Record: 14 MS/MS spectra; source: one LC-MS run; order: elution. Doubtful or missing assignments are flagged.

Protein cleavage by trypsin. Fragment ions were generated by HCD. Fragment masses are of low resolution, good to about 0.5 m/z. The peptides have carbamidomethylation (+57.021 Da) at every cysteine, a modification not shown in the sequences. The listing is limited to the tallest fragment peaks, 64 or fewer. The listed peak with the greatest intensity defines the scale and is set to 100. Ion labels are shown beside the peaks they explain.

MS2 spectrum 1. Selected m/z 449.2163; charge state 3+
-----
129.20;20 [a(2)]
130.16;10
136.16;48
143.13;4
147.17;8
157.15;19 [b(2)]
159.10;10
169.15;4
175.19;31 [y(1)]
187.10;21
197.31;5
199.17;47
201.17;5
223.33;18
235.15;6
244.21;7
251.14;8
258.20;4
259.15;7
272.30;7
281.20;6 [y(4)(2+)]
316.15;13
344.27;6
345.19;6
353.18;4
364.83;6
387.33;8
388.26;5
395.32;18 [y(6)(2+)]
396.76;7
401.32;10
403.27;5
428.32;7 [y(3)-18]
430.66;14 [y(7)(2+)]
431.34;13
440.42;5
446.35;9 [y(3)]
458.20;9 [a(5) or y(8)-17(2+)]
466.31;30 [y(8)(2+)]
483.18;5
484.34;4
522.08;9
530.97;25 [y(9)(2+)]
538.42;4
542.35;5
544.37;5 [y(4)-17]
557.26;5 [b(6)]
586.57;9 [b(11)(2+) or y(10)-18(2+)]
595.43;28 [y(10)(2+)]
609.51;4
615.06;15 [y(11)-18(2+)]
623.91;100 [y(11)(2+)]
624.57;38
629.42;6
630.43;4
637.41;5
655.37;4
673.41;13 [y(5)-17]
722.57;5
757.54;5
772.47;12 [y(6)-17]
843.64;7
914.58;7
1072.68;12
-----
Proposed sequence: VGEEAAVEDRDR (secure)
Calculated mass: 1344.6270 Da; Precursor error: +0.1 ppm; Protein match: Cell division protein FtsZ (ftsZ, Q9RWN5)

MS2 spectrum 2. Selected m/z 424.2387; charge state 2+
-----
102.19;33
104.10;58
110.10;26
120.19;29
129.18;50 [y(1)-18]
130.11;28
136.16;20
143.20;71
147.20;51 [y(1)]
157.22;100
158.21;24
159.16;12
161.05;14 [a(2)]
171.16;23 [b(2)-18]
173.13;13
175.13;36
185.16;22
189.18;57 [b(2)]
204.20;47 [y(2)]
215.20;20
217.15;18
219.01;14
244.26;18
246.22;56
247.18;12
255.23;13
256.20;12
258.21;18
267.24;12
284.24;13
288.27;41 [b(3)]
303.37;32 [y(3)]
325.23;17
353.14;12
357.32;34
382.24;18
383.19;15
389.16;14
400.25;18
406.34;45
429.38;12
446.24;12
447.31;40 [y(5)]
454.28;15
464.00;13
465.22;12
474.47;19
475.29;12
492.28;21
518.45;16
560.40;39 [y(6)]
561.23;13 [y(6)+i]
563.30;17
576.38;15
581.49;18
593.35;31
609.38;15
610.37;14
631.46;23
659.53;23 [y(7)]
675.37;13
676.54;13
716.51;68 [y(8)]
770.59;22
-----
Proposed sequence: MGVLGSVGK (secure)
Calculated mass: 846.4633 Da; Precursor error: -0.6 ppm; Protein match: Fructose-bisphosphate aldolase (DR_1589, Q9RU07)

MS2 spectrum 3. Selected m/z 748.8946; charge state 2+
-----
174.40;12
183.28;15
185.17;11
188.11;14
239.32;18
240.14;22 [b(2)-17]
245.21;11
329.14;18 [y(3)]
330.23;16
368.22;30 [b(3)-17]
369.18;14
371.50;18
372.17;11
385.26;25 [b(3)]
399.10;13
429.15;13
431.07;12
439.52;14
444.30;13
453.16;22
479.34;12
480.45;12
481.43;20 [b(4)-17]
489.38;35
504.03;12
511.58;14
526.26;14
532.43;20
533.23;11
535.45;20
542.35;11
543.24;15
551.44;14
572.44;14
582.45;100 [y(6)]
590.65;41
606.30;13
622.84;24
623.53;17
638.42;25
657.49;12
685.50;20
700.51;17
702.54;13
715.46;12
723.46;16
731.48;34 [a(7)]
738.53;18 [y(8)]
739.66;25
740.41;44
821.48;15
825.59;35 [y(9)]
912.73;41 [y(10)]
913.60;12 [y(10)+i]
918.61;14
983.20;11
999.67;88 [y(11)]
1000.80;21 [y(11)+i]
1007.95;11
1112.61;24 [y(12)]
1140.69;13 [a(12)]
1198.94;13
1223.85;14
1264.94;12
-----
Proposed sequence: QQQLSSSGVPGVGPR (secure)
Calculated mass: 1495.7743 Da; Precursor error: +0.2 ppm; Protein match: Protein kinase domain-containing protein (DR_2546, Q9RRE6)

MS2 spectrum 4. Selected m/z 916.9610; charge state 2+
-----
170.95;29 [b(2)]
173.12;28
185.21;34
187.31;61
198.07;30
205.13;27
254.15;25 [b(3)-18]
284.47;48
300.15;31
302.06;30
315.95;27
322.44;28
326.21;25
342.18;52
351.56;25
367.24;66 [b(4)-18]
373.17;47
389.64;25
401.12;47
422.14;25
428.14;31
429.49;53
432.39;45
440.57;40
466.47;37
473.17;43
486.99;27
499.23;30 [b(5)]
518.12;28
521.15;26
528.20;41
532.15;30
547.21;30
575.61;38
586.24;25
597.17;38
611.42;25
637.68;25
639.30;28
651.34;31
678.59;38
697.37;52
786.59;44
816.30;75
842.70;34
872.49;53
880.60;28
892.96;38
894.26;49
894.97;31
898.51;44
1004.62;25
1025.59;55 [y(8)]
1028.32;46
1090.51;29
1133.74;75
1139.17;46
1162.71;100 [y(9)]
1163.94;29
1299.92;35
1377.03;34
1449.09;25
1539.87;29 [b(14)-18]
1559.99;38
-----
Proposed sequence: GITINTAHVEYQTETR (probable)
Calculated mass: 1831.9064 Da; Precursor error: +0.5 ppm; Protein match: Elongation factor Tu (tufA, Q9R342)

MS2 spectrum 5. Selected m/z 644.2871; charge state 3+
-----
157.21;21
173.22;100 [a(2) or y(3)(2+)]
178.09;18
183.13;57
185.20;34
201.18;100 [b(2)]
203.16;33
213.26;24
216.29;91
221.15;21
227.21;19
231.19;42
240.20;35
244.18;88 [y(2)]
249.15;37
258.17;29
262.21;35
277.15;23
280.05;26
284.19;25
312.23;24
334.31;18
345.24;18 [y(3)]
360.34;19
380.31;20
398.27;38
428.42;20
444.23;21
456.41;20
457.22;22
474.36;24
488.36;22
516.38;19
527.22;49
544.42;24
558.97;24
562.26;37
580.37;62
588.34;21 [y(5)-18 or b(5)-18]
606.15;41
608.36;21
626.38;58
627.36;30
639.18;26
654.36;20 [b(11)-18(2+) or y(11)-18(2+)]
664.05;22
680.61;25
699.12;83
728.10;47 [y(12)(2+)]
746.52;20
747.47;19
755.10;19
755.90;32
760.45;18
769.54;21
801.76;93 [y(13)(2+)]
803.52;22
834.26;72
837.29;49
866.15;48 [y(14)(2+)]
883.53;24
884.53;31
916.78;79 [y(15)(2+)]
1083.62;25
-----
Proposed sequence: VTEFEDAM[+15.9949]RDDFNTPK (probable)
Calculated mass: 1929.8415 Da; Precursor error: -1.0 ppm; Protein match: Cysteine--tRNA ligase (cysS, Q9RTT6)

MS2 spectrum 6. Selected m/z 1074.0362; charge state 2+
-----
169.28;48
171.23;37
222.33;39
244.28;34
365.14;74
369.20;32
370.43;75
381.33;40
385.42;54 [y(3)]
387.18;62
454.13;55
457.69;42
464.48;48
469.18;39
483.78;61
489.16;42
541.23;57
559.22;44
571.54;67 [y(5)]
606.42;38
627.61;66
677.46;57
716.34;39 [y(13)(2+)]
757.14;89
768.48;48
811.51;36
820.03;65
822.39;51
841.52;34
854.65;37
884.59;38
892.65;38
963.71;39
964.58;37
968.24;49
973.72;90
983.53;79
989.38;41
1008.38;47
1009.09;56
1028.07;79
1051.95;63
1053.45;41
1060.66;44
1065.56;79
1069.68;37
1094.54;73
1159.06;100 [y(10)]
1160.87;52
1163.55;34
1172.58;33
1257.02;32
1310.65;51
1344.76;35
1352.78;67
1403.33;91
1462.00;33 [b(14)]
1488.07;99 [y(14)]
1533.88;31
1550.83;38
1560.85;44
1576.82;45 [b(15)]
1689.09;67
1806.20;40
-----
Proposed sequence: VDKDTTGSANPVYLDGEPIR (probable)
Calculated mass: 2146.0542 Da; Precursor error: +1.7 ppm; Protein match: S-layer-like array-related protein (DR_1185, Q9RV45)

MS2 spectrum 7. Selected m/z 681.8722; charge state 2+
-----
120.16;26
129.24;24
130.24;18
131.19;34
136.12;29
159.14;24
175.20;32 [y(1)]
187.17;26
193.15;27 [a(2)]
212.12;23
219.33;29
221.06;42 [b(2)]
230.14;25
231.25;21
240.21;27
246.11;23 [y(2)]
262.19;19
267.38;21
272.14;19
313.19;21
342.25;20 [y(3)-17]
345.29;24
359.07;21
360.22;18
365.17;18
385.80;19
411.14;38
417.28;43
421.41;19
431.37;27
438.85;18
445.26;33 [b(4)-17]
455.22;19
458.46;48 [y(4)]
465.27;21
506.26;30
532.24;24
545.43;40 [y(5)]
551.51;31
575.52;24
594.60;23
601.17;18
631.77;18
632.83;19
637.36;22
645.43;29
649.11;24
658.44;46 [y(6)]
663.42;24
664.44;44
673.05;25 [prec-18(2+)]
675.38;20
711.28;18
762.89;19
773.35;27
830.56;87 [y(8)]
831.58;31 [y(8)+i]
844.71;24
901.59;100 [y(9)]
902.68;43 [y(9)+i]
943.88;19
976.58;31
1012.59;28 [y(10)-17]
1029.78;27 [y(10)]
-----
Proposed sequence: YGLQAGDLSVLAR (secure)
Calculated mass: 1361.7303 Da; Precursor error: -0.3 ppm; Protein match: Phosphosugar isomerase (DR_1852, Q9RTB3)

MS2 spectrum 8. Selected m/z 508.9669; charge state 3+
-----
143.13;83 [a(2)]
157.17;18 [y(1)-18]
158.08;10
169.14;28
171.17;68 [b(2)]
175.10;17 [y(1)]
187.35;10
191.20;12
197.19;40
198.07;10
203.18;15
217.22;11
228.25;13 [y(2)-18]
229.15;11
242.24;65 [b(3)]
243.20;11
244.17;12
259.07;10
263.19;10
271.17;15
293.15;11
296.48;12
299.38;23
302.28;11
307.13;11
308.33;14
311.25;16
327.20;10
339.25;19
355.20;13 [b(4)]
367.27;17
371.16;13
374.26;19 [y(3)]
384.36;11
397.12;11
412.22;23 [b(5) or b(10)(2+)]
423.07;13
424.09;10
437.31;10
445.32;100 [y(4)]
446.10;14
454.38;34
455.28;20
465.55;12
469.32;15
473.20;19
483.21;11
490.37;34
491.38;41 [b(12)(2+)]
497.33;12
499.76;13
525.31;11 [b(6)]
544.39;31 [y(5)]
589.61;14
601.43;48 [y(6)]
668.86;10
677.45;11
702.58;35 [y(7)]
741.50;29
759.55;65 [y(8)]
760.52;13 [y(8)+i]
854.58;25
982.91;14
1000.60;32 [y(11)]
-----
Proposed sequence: GLALGLGALGTGVAQAR (secure)
Calculated mass: 1523.8784 Da; Precursor error: +0.3 ppm; Protein match: V-type ATP synthase, K subunit (DR_0696, Q9RWH2)

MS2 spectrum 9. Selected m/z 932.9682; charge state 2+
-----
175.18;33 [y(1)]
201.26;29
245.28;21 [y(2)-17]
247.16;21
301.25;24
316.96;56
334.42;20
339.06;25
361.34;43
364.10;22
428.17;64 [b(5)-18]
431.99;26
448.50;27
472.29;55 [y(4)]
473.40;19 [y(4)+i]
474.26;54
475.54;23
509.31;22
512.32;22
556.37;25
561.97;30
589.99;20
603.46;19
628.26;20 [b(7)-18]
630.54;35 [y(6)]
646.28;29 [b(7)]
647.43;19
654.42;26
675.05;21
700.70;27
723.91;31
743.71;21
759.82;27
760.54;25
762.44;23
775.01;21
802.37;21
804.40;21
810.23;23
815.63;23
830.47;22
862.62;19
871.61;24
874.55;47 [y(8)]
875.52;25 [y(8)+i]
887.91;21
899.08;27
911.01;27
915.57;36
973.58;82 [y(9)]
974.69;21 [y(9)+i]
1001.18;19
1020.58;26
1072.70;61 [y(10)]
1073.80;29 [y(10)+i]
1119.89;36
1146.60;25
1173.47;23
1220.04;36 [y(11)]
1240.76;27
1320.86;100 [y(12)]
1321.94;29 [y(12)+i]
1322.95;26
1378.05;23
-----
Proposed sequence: DGTATVTFVVDESAPLSR (secure)
Calculated mass: 1863.9214 Da; Precursor error: +0.2 ppm; Protein match: Outer membrane protein (DR_0379, Q9RXD5)

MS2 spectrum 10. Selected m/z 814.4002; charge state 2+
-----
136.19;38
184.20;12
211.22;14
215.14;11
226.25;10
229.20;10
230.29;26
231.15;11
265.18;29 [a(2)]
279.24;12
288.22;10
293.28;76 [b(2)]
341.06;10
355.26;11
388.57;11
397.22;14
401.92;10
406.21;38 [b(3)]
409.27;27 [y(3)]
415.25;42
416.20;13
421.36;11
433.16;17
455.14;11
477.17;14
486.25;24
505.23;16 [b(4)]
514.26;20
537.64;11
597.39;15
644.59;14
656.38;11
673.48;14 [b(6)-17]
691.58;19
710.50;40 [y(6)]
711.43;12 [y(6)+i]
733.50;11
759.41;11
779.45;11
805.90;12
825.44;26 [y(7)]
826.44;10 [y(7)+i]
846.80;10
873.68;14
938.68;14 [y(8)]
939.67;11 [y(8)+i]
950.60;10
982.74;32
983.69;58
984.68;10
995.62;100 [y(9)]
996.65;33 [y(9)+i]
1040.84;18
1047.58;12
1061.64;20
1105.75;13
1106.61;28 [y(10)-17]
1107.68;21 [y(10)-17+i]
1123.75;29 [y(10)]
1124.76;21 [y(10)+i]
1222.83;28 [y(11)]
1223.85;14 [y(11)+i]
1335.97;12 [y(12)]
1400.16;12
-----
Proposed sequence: YEIVQGLDVSDFSR (secure)
Calculated mass: 1626.7890 Da; Precursor error: -1.9 ppm; Protein match: Malate dehydrogenase (mdh, Q9RXI8)

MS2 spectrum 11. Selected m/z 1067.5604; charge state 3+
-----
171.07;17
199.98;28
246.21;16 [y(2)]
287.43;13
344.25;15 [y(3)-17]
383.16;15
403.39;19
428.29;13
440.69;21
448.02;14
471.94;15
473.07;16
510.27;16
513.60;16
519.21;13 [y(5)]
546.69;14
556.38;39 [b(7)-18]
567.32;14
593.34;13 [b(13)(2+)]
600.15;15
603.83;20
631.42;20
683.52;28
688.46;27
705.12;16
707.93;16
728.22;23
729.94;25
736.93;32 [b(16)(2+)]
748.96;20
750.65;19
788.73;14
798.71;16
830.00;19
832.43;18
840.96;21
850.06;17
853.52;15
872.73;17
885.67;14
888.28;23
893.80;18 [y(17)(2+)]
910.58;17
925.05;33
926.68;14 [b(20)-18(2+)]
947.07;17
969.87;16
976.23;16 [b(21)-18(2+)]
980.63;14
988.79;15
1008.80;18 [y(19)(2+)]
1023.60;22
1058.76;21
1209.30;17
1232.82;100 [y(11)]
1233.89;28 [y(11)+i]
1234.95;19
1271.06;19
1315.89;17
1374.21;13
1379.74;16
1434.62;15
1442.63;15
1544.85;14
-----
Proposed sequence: GDTVSGGTKPATLETGAVVQVPLFVEQGTDVK (uncertain)

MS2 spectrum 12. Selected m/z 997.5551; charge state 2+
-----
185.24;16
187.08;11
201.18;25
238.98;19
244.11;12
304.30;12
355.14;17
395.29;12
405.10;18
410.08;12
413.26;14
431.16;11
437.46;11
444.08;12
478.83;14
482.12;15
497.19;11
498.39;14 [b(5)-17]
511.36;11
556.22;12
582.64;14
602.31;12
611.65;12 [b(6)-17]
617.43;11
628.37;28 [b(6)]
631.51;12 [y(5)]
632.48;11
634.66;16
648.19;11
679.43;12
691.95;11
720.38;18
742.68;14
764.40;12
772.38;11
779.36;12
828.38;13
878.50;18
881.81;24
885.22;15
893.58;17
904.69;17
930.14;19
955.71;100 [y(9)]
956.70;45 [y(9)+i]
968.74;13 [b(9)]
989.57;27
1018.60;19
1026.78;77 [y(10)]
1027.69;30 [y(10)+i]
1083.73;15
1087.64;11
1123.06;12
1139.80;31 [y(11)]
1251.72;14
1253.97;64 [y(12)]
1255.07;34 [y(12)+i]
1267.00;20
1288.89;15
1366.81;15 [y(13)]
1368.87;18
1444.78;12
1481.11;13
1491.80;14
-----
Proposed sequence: QSVAELLNIAPGAVLNTQR (probable)
Calculated mass: 1993.0956 Da; Precursor error: +0.0 ppm; Protein match: Outer membrane protein (DR_0379, Q9RXD5)

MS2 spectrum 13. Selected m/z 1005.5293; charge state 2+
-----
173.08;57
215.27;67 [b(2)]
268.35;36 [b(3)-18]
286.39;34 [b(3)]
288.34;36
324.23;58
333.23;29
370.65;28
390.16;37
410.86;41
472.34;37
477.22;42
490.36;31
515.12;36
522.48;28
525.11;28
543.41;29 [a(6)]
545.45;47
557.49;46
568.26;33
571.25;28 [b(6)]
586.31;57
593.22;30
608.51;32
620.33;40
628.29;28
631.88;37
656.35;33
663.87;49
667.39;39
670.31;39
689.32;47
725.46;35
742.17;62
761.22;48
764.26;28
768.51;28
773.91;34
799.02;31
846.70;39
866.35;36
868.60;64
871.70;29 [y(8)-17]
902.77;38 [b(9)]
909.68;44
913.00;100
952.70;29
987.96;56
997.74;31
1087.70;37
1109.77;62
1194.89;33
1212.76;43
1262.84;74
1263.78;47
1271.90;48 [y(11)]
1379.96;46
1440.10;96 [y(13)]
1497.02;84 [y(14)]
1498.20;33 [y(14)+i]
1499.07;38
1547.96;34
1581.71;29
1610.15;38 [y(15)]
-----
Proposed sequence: LTADLGPAYGYTVLLATDR (probable)
Calculated mass: 2009.0470 Da; Precursor error: -1.4 ppm; Protein match: Uncharacterized protein (DR_2286, Q9RS41)

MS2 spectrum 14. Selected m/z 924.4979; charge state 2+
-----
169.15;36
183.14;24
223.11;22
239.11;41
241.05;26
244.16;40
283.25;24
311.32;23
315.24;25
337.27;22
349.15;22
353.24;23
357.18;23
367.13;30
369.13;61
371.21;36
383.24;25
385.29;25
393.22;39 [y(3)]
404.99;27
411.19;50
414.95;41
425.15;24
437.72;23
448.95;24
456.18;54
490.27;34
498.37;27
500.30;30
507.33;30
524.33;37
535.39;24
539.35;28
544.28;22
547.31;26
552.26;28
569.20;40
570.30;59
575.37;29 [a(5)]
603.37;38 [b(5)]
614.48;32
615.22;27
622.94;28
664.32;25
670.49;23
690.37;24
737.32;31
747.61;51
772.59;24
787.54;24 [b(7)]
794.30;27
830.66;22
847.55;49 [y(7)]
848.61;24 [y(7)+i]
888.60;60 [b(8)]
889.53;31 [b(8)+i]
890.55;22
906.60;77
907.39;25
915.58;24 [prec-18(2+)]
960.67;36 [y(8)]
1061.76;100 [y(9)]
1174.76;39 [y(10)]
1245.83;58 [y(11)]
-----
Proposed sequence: VLDQFAITLPEDLFAR (probable)
Calculated mass: 1846.9829 Da; Precursor error: -0.9 ppm